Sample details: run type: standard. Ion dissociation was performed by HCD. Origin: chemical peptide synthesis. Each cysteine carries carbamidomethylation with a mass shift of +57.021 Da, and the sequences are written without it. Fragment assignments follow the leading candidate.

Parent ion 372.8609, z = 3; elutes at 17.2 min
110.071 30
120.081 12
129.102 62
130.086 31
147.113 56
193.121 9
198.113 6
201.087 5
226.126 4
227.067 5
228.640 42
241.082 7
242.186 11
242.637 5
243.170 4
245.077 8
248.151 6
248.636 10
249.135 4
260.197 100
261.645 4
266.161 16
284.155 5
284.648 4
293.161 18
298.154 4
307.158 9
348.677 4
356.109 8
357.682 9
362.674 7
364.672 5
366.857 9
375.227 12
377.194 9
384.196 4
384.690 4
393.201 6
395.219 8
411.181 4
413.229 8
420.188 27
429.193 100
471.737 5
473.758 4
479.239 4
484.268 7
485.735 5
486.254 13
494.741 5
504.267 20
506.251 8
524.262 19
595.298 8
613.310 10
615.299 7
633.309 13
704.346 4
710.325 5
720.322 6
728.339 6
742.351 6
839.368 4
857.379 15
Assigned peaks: 110.071 [Imm-H], 120.081 [Imm-F], 129.102 [y1-H2O], 130.086 [y1-NH3], 147.113 [y1], 198.113 [b3-H2O++], 201.087 [int AE], 227.067 [int ED-H2O], 242.186 [y2-H2O], 242.637 [b4++], 243.170 [y2-NH3], 245.077 [int ED], 248.151 [b2-H2O], 249.135 [b2-NH3], 260.197 [y2], 266.161 [b2], 298.154 [b5-H2O++], 307.158 [b5++], 362.674 [b6-H2O++], 366.857 [precursor-H2O+++], 375.227 [y3], 395.219 [b3-H2O], 413.229 [b3], 420.188 [b7-H2O++], 429.193 [b7++], 484.268 [b4], 485.735 [b8++], 486.254 [y4-H2O], 504.267 [y4], 595.298 [b5-H2O], 613.310 [b5], 615.299 [y5-H2O], 633.309 [y5], 704.346 [y6], 742.351 [b6], 839.368 [b7-H2O], 857.379 [b7]
Shortlist:
1. HKFAEEDLK, confident
Molecular formula: C50H77N13O16
Calculated mass: 1115.5611 Da
Error: -0.2 ppm
Precursor neutral mass: 1115.561 Da